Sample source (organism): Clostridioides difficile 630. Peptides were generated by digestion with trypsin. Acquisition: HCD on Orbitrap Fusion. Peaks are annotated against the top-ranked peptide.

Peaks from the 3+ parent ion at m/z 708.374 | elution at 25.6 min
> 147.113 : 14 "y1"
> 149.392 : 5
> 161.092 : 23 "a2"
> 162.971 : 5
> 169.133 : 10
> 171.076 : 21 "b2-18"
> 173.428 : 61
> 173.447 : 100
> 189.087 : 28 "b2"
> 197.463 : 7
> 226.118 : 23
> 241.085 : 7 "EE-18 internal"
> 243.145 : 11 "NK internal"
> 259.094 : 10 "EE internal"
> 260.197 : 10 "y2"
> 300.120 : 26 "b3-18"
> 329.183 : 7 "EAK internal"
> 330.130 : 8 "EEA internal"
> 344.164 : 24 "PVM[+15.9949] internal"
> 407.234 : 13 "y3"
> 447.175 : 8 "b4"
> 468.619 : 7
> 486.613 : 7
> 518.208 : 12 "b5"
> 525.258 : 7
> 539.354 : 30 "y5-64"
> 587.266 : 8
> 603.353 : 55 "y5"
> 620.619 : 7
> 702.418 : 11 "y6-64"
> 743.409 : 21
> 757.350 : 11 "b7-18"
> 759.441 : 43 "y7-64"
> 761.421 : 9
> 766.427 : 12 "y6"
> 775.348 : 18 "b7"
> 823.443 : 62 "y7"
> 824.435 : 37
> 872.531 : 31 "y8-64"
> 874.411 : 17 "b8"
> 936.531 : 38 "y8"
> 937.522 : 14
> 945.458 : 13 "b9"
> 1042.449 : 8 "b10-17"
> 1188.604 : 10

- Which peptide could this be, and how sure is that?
  STEEAKEVANKIGYPVM[+15.9949]IK (confident, 99%)

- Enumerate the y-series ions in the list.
  y1, y2, y3, y5, y6, y7 and y8.

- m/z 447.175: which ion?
  Ion: b4. m/z: 447.175. Corresponds to the first 4 residues (STEE), charge 1+.

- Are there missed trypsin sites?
  The chain stayed uncut after K6 and K11, which makes 2.